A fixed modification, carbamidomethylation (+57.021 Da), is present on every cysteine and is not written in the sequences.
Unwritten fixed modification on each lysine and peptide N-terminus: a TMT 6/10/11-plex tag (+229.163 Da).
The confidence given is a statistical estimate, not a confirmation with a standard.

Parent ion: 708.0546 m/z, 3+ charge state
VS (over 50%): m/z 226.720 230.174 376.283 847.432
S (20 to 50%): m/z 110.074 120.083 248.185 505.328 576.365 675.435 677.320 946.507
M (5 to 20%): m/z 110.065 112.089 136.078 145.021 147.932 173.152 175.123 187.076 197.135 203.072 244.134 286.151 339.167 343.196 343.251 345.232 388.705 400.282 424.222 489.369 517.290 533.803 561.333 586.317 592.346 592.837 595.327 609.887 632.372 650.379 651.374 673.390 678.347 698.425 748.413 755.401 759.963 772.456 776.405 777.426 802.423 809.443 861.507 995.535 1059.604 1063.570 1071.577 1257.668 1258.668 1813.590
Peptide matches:
  TADCVAVISDGEVAEK (0.99)
PTMs: only the fixed ones | Chemical formula: C84[13C]8H154N20[15N]2O32S | Monoisotopic mass: 2121.1029 Da | Explained intensity: 42% | Measured neutral mass: 2121.142 Da | Order not fixed by the main ion series: T1-D3, S9-D10, G11-E12
Matched peaks:
230.17	cleaved tag
847.43	b6
376.28	y1
576.37	y3
946.51	b7
677.32	b4
505.33	y2
675.44	y4
776.41	b5
861.51	y6
517.29	b3
1059.60	b8
1063.57	y8
286.15	int(GEV)

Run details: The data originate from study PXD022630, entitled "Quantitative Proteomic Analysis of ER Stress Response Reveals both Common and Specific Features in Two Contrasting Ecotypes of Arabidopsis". Material from Arabidopsis thaliana was analysed. Experimental condition: material: whole seedlings. Proteolytic enzyme: trypsin. Instrument: Q Exactive; fragmentation: HCD.